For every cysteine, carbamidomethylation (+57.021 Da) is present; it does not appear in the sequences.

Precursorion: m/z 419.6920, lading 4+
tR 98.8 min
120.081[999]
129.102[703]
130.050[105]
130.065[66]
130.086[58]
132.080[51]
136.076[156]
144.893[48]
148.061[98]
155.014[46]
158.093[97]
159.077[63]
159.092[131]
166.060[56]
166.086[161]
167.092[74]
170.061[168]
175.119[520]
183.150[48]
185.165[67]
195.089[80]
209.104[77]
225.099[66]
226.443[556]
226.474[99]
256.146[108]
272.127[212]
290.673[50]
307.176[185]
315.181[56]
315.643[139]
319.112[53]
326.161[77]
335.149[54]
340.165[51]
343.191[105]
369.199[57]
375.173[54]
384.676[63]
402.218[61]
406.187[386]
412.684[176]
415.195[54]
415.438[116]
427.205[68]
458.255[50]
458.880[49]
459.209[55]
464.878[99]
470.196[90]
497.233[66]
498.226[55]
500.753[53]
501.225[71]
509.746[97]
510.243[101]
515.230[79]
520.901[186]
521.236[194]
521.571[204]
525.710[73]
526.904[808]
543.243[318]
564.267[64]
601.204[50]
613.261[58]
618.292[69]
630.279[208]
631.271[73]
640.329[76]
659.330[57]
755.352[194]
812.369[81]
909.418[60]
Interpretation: PWRPAEDGHSHACR (high)
Mods: only the fixed ones | Molecular formula: C70H102N26O21S | Calculated mass: 1674.7434 Da | Mass error: -2.7 ppm | Intensity explained: 36% | Cleavages seen: 10 of 13 | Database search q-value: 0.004 | Organism: Homo sapiens | Precursor neutral mass: 1674.739 Da | Cleavage: one end was not made by the enzyme
Labelled peaks:
ion	m/z
y13^3	526.904
y1	175.119
y3	406.187
y4	543.243
y4^2	272.127
y5	630.279
y7^2	412.684
y5^2	315.643
immonium W	159.092
prec-NH3^4	415.438
a2	256.146
y12^3	464.878
y1-NH3	158.093
y8^2	470.196
b9-NH3^2	515.230
y9-H2O^2	525.710
b8	909.418
y2	335.149
prec-H2O^4	415.195

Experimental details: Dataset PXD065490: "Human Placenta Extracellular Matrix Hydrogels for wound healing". Species of origin: Homo sapiens. Recorded for this sample: material: decellularized placental extracellular matrix. Peptides were produced with trypsin as the protease. Analysis was carried out on Orbitrap Exploris 480.